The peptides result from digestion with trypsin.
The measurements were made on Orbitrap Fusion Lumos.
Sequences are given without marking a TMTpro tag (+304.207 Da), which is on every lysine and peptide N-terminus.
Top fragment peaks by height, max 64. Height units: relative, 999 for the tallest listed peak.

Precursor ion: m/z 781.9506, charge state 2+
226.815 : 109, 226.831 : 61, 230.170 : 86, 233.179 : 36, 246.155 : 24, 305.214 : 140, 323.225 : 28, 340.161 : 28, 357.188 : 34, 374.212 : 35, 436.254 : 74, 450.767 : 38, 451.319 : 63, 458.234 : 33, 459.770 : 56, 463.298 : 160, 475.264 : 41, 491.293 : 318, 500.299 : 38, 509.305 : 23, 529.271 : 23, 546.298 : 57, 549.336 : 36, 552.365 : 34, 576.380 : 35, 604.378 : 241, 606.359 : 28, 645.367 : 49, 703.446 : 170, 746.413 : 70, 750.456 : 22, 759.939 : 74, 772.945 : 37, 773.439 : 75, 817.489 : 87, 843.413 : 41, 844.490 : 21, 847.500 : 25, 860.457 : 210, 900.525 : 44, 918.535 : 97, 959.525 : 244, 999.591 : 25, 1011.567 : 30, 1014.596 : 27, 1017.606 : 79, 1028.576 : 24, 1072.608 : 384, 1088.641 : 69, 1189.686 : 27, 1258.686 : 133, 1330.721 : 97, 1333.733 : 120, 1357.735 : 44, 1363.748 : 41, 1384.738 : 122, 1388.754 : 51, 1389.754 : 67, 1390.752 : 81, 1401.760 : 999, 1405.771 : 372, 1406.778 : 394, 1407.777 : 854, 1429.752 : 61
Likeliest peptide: WLVNTVATQAR
ID confidence: 99%
Competing matches: none close
PTMs: only the fixed ones | Error: -2.2 ppm | Neutral mass: 1561.887 Da
Identified fragments:
226.815 : 109 (?), 226.831 : 61 (?), 230.170 : 86 (?), 233.179 : 36 (?), 246.155 : 24 (y2), 305.214 : 140 (intact tag), 323.225 : 28 (?), 340.161 : 28 (?), 357.188 : 34 (y3-NH3), 374.212 : 35 (y3), 436.254 : 74 (?), 450.767 : 38 (?), 451.319 : 63 (?), 458.234 : 33 (y4-NH3), 459.770 : 56 (?), 463.298 : 160 (a1), 475.264 : 41 (y4), 491.293 : 318 (b1), 500.299 : 38 (?), 509.305 : 23 (?), 529.271 : 23 (y5-NH3), 546.298 : 57 (y5), 549.336 : 36 (?), 552.365 : 34 (?), 576.380 : 35 (a2), 604.378 : 241 (b2), 606.359 : 28 (?), 645.367 : 49 (y6), 703.446 : 170 (b3), 746.413 : 70 (y7), 750.456 : 22 (?), 759.939 : 74 (?), 772.945 : 37 (p-H2O(2+)), 773.439 : 75 (p-NH3(2+)), 817.489 : 87 (b4), 843.413 : 41 (?), 844.490 : 21 (?), 847.500 : 25 (?), 860.457 : 210 (y8), 900.525 : 44 (b5-H2O), 918.535 : 97 (b5), 959.525 : 244 (y9), 999.591 : 25 (b6-H2O), 1011.567 : 30 (?), 1014.596 : 27 (?), 1017.606 : 79 (b6), 1028.576 : 24 (?), 1072.608 : 384 (y10), 1088.641 : 69 (b7), 1189.686 : 27 (b8), 1258.686 : 133 (?), 1330.721 : 97 (?), 1333.733 : 120 (?), 1357.735 : 44 (?), 1363.748 : 41 (?), 1384.738 : 122 (?), 1388.754 : 51 (?), 1389.754 : 67 (?), 1390.752 : 81 (?), 1401.760 : 999 (?), 1405.771 : 372 (?), 1406.778 : 394 (?), 1407.777 : 854 (?), 1429.752 : 61 (?)